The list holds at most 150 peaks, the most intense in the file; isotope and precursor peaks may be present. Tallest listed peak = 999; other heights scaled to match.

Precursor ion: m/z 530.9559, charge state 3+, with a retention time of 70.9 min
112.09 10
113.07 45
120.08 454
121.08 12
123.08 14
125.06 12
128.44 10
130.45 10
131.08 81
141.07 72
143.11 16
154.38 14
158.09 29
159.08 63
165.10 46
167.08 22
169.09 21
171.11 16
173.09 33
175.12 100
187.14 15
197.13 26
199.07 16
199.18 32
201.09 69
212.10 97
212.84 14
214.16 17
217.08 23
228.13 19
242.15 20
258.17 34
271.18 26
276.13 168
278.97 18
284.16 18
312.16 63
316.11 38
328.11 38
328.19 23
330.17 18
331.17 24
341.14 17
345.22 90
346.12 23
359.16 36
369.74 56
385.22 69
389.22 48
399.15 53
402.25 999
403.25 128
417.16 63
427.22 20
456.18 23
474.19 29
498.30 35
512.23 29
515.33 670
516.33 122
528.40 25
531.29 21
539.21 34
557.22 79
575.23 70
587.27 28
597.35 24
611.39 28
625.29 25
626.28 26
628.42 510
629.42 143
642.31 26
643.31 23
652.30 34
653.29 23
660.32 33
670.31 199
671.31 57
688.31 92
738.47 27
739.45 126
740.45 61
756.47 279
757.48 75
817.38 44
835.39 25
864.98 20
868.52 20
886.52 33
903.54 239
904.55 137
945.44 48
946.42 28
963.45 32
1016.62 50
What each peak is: 402.25 (y4); 515.33 (y5); 628.42 (y6); 120.08 (imm(F)); 756.47 (y7); 903.54 (y8); 670.31 (b7-H2O); 276.13 (int(FQ)); 629.42 (y6 iso1); 904.55 (y8 iso1); 403.25 (y4 iso1); 739.45 (y7-NH3); 516.33 (y5 iso1); 175.12 (y1); 212.10 (b3-H2O); 688.31 (b7); 345.22 (y3); 131.08 (a2); 557.22 (b6-H2O); 757.48 (y7 iso1); 141.07 (b2-H2O); 575.23 (b6); 201.09 (int(AE)); 385.22 (y4-NH3); 159.08 (b2); 312.16 (int(DTI-H2O)); 417.16 (int(TAED)); 740.45 (y7-NH3 iso1); 671.31 (b7-H2O iso1); 1016.62 (y9); 945.44 (b9-H2O); 389.22 (int(IFQ)); 817.38 (b8-H2O); 328.11 (int(EDT-H2O)); 316.11 (int(AED)); 359.16 (b4); 498.30 (y5-NH3); 258.17 (y5++); 886.52 (y8-NH3); 173.09 (int(TA)); 660.32 (a7); 963.45 (b9); 474.19 (b5); 158.09 (y1-NH3); 946.42 (b9-NH3); 611.39 (y6-NH3); 271.18 (y2-NH3); 835.39 (b8); 456.18 (b5-H2O); 217.08 (int(DT)); 328.19 (y3-NH3); 346.12 (int(EDT)); 242.15 (int(QL)); 228.13 (int(LGG)); 330.17 (int(DTI)); 214.16 (int(QL-CO)); 341.14 (b4-H2O); 171.11 (int(LG)); 199.07 (int(DT-H2O)); 121.08 (imm(F) iso1); 112.09 (imm(R-NH3))
Proposed peptide: GTAEDTIFQLLGGLR
Confidence in the match: very strong, 99%
Modifications: none | Calculated monoisotopic mass: 1589.8413 Da | Precursor error: +2.9 ppm | Bonds covered: 11 of 14 | Stretches of unproven order: G1-T2, A3-E4, G13-L14

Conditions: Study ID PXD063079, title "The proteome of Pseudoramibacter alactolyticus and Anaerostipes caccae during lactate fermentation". Species in the dataset: Anaerostipes caccae and Pseudoramibacter alactolyticus. Experimental condition: material: cells; time: mid-exponential phase. Digestion was done with trypsin. Instrument = Q Exactive; fragmentation = HCD.